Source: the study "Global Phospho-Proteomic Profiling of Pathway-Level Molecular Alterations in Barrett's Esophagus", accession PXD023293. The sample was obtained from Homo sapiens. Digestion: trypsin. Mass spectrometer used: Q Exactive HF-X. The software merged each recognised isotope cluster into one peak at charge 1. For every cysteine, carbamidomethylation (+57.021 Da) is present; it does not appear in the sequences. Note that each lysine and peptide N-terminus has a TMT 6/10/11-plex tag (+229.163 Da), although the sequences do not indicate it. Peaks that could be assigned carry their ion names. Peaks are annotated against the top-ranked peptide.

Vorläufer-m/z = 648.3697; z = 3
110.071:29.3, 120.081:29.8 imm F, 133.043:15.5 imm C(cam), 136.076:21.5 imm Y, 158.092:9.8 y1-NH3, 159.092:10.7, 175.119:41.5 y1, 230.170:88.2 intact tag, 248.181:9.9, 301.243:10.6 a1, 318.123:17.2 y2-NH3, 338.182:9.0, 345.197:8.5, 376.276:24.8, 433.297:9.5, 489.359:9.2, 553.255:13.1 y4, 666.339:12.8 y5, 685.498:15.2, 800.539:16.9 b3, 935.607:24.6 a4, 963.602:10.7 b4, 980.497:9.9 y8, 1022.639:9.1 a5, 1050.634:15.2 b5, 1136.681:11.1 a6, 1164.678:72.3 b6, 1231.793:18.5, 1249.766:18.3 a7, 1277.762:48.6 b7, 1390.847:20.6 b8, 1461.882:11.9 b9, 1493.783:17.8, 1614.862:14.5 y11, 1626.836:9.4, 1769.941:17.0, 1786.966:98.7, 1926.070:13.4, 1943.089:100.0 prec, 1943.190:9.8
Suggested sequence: VKNYSNLLAFCR
Confidence: 99%
PTMs: only the fixed ones
Elemental formula: C82[13C]8H145N21[15N]2O22S
Theoretical neutral mass: 1942.0864 Da
Mass error: +0.4 ppm
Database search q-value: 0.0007
Source protein: Metaxin-2 (MTX2, O75431)
Residues: 236-247
Protein's organism: Homo sapiens
Measured neutral mass: 1942.087 Da
Residues the ladder does not order: K2-N3, F10-C11